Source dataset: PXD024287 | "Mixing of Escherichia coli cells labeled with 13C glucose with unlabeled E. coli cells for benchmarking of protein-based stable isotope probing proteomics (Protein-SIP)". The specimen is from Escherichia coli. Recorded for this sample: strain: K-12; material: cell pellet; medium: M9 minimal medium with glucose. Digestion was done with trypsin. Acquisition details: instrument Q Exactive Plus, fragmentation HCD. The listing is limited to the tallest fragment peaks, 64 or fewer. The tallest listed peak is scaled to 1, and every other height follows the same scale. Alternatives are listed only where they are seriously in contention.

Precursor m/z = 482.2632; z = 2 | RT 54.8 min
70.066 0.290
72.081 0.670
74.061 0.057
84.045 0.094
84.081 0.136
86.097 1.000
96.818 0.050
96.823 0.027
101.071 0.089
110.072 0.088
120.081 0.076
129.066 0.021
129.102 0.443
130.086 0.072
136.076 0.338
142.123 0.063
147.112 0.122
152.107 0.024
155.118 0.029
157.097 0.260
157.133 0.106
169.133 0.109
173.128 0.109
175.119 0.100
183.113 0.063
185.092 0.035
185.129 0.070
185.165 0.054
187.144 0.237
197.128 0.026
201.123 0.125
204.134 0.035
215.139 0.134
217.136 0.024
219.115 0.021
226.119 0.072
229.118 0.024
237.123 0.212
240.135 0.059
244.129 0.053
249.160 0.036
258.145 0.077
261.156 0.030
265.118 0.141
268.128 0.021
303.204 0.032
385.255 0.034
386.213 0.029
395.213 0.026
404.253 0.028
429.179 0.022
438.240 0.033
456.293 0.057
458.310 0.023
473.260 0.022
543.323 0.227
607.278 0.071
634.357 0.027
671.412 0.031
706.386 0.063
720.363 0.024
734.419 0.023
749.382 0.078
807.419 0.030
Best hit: LTDMVTVGK (confidence 0.99)
Error: +1.2 ppm | Explained intensity: 48% | Species: Escherichia coli | Precursor neutral mass: 962.512 Da
Annotation: 72.081 -> imm. V, 74.061 -> imm. T, 84.081 -> imm. K-NH3, 86.097 -> imm. L/I, 129.102 -> y(1)-H2O, 130.086 -> y(1)-NH3, 147.112 -> y(1), 187.144 -> a(2), 197.128 -> b(2)-H2O, 204.134 -> y(2), 215.139 -> b(2), 240.135 -> int(TVG-H2O), 258.145 -> int(TVG), 303.204 -> y(3), 404.253 -> y(4), 473.260 -> precursor-H2O++, 634.357 -> y(6), 749.382 -> y(7)